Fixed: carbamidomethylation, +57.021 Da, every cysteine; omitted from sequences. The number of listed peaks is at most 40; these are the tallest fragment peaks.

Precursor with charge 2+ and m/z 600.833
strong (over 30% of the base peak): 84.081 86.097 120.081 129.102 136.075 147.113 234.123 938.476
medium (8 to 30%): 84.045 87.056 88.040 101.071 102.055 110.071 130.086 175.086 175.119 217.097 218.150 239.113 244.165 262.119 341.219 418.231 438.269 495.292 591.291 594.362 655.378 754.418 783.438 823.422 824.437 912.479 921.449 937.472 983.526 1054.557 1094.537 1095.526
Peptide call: LGREVLDEAAK, highly likely, 90%
PTMs: none | Molecular formula: C51H89N15O18 | Calculated mass: 1199.6510 Da | Explained intensity: 41% | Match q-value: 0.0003 | Order not fixed by the main ion series: L1-D7
Ion assignments: 147.11 (y1); 218.15 (y2); 418.23 (y4); 783.44 (b7); 912.48 (b8); 983.53 (b9); 1054.56 (b10); 129.10 (y1-H2O); 130.09 (y1-NH3); 84.05 (E-H2O immonium); 84.08 (K-NH3 immonium); 86.10 (L/I immonium); 88.04 (D immonium); 102.06 (E immonium)
Apparently also in the isolation window: NFNNDVGPPPK (2+, m/z 599.79): 244.17 (y2); 262.12 (b2); 341.22 (y3); 438.27 (y4); 495.29 (y5); 594.36 (y6); 937.47 (y9)

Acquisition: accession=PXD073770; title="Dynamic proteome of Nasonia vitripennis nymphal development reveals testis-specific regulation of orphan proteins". The biological source of the sample is Nasonia vitripennis. Digestion was done with trypsin. Measured on Q Exactive HF.